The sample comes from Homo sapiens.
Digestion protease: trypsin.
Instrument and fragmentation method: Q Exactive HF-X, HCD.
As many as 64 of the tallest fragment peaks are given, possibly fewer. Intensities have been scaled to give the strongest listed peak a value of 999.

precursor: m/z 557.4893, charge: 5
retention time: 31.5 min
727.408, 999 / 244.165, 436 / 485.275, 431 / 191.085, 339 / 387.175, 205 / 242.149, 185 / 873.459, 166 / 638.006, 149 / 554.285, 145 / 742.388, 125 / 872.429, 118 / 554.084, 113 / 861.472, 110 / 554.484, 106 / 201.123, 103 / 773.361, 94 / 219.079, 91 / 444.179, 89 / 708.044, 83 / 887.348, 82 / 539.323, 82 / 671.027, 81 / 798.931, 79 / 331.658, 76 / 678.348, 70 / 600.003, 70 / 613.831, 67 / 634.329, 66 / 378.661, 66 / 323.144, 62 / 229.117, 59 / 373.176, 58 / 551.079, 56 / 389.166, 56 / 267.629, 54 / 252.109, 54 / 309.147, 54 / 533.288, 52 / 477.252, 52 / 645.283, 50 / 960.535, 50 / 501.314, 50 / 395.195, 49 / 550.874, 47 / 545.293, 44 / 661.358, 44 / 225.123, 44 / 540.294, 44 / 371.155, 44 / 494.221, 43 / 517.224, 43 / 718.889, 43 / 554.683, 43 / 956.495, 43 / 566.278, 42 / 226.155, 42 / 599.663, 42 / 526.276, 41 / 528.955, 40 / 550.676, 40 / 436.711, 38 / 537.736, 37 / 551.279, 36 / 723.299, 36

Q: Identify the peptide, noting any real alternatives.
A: NHHQQQVDSIIKEHEVSIQRTEK (prob. 99%)

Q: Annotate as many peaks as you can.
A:
- b2, 252.109
- b5 2+, 323.144
- b3-H2O, 371.155
- b6-NH3 2+, 378.661
- b6 2+, 387.175
- b3, 389.166
- b7 2+, 436.711
- b8 2+, 494.221
- b4, 517.224
- b9 2+, 537.736
- y9 2+, 545.293
- prec-NH3 5+, 554.084
- prec-NH3 5+ M+1, 554.285
- prec-NH3 5+ M+2, 554.484
- prec-NH3 5+ M+3, 554.683
- y15 3+, 599.663
- y15 3+ M+1, 600.003
- y10 2+, 613.831
- y16 3+, 638.006
- b5, 645.283
- y5, 661.358
- y17 3+, 671.027
- y11 2+, 678.348
- y12 2+, 742.388
- y13 2+, 798.931
- y7, 861.472
- y16 2+, 956.495
- y8, 960.535

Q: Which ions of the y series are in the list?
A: y5, y7, y8, y9, y10, y11, y12, y13, y15, y16 and y17.

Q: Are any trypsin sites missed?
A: After K12 and R20; 2 in total.

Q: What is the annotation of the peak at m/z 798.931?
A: m/z 798.931 corresponds to y13 2+, i.e. the last 13 residues (IKEHEVSIQRTEK), charge 2+.